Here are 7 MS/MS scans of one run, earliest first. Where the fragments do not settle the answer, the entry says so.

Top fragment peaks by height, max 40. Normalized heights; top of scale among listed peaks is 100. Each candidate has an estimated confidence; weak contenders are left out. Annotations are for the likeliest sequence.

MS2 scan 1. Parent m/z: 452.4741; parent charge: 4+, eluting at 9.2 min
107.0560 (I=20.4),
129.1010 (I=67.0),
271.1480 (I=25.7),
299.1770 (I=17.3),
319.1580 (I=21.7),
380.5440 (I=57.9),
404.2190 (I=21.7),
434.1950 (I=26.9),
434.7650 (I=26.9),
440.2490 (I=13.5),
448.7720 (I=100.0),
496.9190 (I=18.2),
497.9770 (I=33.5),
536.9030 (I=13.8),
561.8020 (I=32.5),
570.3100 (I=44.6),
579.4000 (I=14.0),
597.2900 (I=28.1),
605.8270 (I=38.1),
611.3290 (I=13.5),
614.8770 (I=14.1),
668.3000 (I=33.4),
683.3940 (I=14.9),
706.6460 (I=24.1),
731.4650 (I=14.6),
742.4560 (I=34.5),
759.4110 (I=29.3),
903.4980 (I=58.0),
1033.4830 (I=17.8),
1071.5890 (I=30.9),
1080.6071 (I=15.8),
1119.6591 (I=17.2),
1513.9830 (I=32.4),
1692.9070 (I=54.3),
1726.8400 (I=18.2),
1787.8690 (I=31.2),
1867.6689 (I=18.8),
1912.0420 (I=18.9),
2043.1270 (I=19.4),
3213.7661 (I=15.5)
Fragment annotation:
| m/z | ion |
|---|---|
| 319.1580 | y3 |
| 434.1950 | y4 |
| 668.3000 | y6 |
| 570.3100 | b9^2+ |
| 380.5440 | b9^3+ |
| 605.8270 | b10^2+ |
| 404.2190 | b10^3+ |
| 496.9190 | b12^3+ |
| 561.8020 | b9-NH3^2+ |
Ranked matches:
1) RLLRGHDQYAYDGKD: 90%
Calculated monoisotopic mass: 1805.8809 Da; Explained intensity: 26%; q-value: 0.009; Taxon: Homo sapiens

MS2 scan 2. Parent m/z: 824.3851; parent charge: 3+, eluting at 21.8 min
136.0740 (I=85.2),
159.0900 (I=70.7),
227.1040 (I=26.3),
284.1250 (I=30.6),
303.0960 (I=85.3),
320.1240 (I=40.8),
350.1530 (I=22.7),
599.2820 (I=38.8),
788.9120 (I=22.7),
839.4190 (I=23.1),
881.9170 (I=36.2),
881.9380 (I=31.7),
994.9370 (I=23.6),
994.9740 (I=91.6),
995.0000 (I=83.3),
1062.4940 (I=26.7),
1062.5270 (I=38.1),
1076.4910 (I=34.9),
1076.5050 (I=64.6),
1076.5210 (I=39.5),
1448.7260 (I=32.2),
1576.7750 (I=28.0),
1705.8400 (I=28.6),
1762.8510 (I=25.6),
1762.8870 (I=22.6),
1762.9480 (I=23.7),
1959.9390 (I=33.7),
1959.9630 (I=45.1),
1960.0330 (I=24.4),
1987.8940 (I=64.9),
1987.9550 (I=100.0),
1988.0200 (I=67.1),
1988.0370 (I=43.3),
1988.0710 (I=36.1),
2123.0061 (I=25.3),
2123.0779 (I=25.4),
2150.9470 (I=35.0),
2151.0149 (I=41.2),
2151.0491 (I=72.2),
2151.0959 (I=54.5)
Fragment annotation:
| m/z | ion |
|---|---|
| 320.1240 | y2 |
| 599.2820 | b5 |
| 1448.7260 | b12 |
| 1576.7750 | b13 |
| 788.9120 | b13^2+ |
| 1705.8400 | b14 |
| 1762.8510 | b15 |
| 881.9380 | b15^2+ |
| 994.9740 | b17^2+ |
| 1076.5050 | b18^2+ |
| 227.1040 | b4-NH3^2+ |
| 284.1250 | internal EGP |
| 136.0740 | imm(Y) |
| 159.0900 | imm(W) |
Ranked matches:
1) SPREEPRAPWIEQEGPEYWD: 90%
Calculated monoisotopic mass: 2470.1190 Da; Explained intensity: 35%; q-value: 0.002; Taxon: Homo sapiens

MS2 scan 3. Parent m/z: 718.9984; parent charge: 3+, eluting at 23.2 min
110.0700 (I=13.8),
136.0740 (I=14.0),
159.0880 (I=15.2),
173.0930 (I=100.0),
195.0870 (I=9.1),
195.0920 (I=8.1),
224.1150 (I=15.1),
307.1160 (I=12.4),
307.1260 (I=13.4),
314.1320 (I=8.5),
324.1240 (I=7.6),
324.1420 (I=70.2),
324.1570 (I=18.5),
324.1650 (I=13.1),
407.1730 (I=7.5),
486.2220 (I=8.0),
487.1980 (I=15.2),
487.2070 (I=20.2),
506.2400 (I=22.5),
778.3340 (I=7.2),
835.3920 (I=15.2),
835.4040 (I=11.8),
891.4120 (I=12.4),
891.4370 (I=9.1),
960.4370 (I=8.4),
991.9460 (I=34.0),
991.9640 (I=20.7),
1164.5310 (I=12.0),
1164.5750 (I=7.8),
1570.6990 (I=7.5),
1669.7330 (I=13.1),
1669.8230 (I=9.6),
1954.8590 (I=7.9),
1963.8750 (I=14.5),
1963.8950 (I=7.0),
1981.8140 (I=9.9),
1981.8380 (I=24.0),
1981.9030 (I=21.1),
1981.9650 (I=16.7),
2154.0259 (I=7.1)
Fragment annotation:
| m/z | ion |
|---|---|
| 173.0930 | y2 |
| 486.2220 | y5 |
| 324.1420 | b2 |
| 487.2070 | b3 |
| 778.3340 | b5 |
| 891.4120 | b6 |
| 1164.5310 | b8 |
| 1570.6990 | b12 |
| 1669.7330 | b13 |
| 835.3920 | b13^2+ |
| 991.9460 | b16^2+ |
| 960.4370 | b7-H2O |
| 159.0880 | a1 |
| 195.0870 | internal HG |
| 314.1320 | internal PSE |
| 407.1730 | internal PDHG |
| 506.2400 | internal PDHGV |
| 110.0700 | imm(H) |
| 136.0740 | imm(Y) |
Ranked matches:
1) WHYQYLSWPDHGVPSEPG: 90%
Calculated monoisotopic mass: 2153.9595 Da; Explained intensity: 60%; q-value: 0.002; Taxon: Homo sapiens

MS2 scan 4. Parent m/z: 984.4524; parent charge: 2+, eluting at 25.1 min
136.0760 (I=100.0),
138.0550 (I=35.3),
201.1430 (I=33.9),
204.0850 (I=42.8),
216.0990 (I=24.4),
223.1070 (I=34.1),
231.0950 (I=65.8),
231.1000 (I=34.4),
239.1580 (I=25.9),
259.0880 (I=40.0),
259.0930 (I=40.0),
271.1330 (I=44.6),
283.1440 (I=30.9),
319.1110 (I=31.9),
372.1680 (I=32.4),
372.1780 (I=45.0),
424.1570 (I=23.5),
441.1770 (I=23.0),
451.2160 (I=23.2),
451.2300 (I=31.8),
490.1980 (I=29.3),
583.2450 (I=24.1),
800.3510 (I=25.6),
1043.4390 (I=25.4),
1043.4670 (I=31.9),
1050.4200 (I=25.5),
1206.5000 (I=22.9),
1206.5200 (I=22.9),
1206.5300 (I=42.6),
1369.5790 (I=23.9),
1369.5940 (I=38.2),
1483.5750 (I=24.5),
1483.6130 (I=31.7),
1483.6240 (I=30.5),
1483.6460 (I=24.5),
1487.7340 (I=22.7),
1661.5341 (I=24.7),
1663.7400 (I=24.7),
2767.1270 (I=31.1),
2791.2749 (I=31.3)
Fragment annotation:
| m/z | ion |
|---|---|
| 800.3510 | y6 |
| 1043.4390 | y8 |
| 1206.5000 | y9 |
| 1369.5790 | y10 |
| 1483.6130 | y11 |
| 259.0930 | b2 |
| 372.1780 | b3 |
| 231.1000 | a2 |
| 441.1770 | internal NYY |
| 136.0760 | imm(Y) |
Ranked matches:
1) EELINYYQDRGYFEE: 90%
Calculated monoisotopic mass: 1966.8585 Da; Explained intensity: 28%; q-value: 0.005; Taxon: Homo sapiens

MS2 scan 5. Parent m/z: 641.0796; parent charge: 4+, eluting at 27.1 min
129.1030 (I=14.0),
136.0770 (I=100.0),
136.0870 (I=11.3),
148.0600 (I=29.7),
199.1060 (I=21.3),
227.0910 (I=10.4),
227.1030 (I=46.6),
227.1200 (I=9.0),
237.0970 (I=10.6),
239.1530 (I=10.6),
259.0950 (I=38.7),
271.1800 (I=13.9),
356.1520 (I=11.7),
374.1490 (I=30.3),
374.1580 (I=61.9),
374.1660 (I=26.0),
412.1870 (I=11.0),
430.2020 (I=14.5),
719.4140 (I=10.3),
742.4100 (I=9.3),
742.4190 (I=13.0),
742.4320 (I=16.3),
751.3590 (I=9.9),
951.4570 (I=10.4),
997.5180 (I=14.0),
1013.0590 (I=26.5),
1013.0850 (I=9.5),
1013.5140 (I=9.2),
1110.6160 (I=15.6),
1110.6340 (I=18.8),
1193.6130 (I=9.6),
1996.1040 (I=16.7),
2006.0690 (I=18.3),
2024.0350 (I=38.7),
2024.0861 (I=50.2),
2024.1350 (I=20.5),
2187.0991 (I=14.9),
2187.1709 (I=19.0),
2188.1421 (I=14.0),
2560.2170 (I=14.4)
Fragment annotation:
| m/z | ion |
|---|---|
| 148.0600 | y1 |
| 374.1580 | y3 |
| 430.2020 | b4 |
| 742.4100 | b7 |
| 997.5180 | b10 |
| 1110.6160 | b11 |
| 719.4140 | b14^2+ |
| 1013.0590 | b19^2+ |
| 2188.1421 | b20 |
| 259.0950 | y2-H2O |
| 356.1520 | y3-H2O |
| 412.1870 | b4-H2O |
| 199.1060 | internal PE-CO |
| 227.1030 | internal PE |
| 136.0770 | imm(Y) |
Ranked matches:
1) DDKAKLAPGTIVEVWKDSAYPEE: 90%
Calculated monoisotopic mass: 2560.2697 Da; Explained intensity: 50%; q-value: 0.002; Taxon: Homo sapiens

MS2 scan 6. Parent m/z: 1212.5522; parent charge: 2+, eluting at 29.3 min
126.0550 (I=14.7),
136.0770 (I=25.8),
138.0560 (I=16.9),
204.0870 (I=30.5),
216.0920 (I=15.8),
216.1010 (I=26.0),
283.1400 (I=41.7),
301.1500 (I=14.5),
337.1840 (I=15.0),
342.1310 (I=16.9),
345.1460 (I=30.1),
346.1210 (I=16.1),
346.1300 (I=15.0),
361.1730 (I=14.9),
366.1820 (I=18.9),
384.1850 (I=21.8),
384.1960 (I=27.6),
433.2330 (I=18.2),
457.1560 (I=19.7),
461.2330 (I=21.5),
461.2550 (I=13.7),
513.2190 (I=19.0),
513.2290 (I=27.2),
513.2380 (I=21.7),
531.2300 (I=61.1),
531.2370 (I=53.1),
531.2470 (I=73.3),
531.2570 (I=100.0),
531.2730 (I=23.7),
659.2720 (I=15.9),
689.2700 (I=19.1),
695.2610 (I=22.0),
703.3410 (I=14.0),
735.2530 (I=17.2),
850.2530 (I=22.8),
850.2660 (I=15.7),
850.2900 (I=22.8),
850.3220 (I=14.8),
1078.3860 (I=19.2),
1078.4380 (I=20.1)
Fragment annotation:
| m/z | ion |
|---|---|
| 531.2370 | y5 |
| 461.2330 | b4 |
| 703.3410 | b6 |
| 345.1460 | y3-H2O |
| 346.1210 | y3-NH3 |
| 513.2290 | y5-H2O |
| 136.0770 | imm(Y) |
Ranked matches:
1) IPSYIEPEDDYDDVEIPANTE: 60%

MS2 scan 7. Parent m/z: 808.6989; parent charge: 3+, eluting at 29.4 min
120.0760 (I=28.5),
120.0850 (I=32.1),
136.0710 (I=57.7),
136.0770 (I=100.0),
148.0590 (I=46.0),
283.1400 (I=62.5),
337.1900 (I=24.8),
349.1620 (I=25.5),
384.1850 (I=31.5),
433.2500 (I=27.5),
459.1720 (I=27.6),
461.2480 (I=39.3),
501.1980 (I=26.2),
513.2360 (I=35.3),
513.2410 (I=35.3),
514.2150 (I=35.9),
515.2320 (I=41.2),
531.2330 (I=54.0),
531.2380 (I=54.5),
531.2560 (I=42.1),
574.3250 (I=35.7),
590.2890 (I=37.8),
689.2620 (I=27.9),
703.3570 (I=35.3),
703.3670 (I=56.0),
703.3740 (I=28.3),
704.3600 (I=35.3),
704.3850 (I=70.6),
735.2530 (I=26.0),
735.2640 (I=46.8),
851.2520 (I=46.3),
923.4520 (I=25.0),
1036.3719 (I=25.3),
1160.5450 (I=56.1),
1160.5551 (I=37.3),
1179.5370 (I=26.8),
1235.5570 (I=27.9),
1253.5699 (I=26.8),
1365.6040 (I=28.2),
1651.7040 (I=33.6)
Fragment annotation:
| m/z | ion |
|---|---|
| 148.0590 | y1 |
| 531.2380 | y5 |
| 461.2480 | b4 |
| 574.3250 | b5 |
| 703.3670 | b6 |
| 1651.7040 | b14 |
| 513.2360 | y5-H2O |
| 514.2150 | y5-NH3 |
| 433.2500 | a4 |
| 283.1400 | internal PAN |
| 384.1850 | internal PANT |
| 459.1720 | internal DDVE |
| 590.2890 | internal PSYIE |
| 735.2530 | internal PEDDYD |
| 136.0770 | imm(Y) |
| 704.3600 | b6 13C |
Ranked matches:
1) IPSYIEPEDDYDDVEIPANTE: 90%
Calculated monoisotopic mass: 2423.0540 Da; Explained intensity: 44%; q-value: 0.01; Taxon: Homo sapiens

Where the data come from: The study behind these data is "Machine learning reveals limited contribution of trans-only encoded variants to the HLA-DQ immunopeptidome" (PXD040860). The sample originates from Homo sapiens. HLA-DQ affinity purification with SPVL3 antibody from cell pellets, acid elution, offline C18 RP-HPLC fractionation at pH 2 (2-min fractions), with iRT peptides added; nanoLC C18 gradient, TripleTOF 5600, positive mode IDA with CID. Recorded for this sample: run type: fraction series; strain: IHW09004; material: HLA-homozygous B lymphoblastoid cells; medium: RPMI with 15% fetal bovine serum and sodium pyruvate; extract: HLA-DQ-bound peptides (SPVL3 antibody affinity eluate); fraction: RP-HPLC fraction 23. No protease step here; the peptides were measured undigested. Data were collected on TripleTOF 5600.